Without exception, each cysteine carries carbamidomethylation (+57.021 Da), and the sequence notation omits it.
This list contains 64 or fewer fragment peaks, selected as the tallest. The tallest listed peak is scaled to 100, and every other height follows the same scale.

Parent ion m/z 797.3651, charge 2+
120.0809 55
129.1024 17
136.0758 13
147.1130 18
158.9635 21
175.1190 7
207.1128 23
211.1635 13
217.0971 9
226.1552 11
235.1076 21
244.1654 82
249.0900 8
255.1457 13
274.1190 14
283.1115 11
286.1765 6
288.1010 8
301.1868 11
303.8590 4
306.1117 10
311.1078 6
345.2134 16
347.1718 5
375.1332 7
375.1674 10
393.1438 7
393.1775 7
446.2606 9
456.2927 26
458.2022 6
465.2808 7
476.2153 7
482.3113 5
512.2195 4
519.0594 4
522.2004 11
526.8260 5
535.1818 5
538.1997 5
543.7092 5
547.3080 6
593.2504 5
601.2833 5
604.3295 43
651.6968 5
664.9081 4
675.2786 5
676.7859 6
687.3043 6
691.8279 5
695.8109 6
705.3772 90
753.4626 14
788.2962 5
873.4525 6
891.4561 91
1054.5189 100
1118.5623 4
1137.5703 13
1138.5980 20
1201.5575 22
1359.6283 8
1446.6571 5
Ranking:
- FSGTM[Oxidation]YWTGTTTPK [high, 99%]
Modified residues: oxidation on M5
Formula: C72H104N16O23S
Calculated mass: 1592.7181 Da
Precursor error: -1.5 ppm
Explained intensity: 74%
Cleavages seen: 12 of 13
From protein: Uncharacterized protein (NVIE_005910, A0A060HGU1)
Location: 414-427
Species: Nitrososphaera viennensis
Measured neutral mass: 1592.716 Da
Stretches of unproven order: G3-T4
Ions assigned:
120.0809 55 F immonium
129.1024 17 y1-H2O
136.0758 13 Y immonium
147.1130 18 y1
158.9635 21 ?
175.1190 7 ?
207.1128 23 a2
211.1635 13 ?
217.0971 9 b2-H2O
226.1552 11 y2-H2O
235.1076 21 b2
244.1654 82 y2
249.0900 8 internal TM[Oxidation]
255.1457 13 ?
274.1190 14 b3-H2O
283.1115 11 internal M[Oxidation]Y-CO
286.1765 6 ?
288.1010 8 internal GTM[Oxidation]-H2O
301.1868 11 ?
303.8590 4 ?
306.1117 10 internal GTM[Oxidation]
311.1078 6 internal M[Oxidation]Y
345.2134 16 y3
347.1718 5 ?
375.1332 7 ?
375.1674 10 b4-H2O
393.1438 7 internal SGTM[Oxidation]
393.1775 7 b4
446.2606 9 y4
456.2927 26 ?
458.2022 6 ?
465.2808 7 ?
476.2153 7 b5-CH4SO
482.3113 5 ?
512.2195 4 ?
519.0594 4 ?
522.2004 11 b5-H2O
526.8260 5 ?
535.1818 5 ?
538.1997 5 ?
543.7092 5 ?
547.3080 6 y5
593.2504 5 ?
601.2833 5 y10++
604.3295 43 y6
651.6968 5 ?
664.9081 4 ?
675.2786 5 ?
676.7859 6 ?
687.3043 6 ?
691.8279 5 ?
695.8109 6 ?
705.3772 90 y7
753.4626 14 ?
788.2962 5 ?
873.4525 6 y8-H2O
891.4561 91 y8
1054.5189 100 y9
1118.5623 4 ?
1137.5703 13 ?
1138.5980 20 ?
1201.5575 22 y10
1359.6283 8 y12
1446.6571 5 y13

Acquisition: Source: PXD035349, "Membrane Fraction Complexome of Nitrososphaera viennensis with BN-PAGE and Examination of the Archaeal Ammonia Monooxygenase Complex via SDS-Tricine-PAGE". The sample is from Nitrososphaera viennensis EN76. Conditions of this sample: strain: EN76; material: membrane fraction; medium: freshwater medium with ammonium chloride and pyruvate; setting: continuous bioreactor culture; extract: n-dodecyl-beta-D-maltoside solubilised membrane proteins, gel bands. The peptides come from proteins digested with trypsin. The mass spectrometer used for acquisition was Q Exactive HF. Where isotope peaks gave a fragment's charge, it was converted to its singly charged m/z.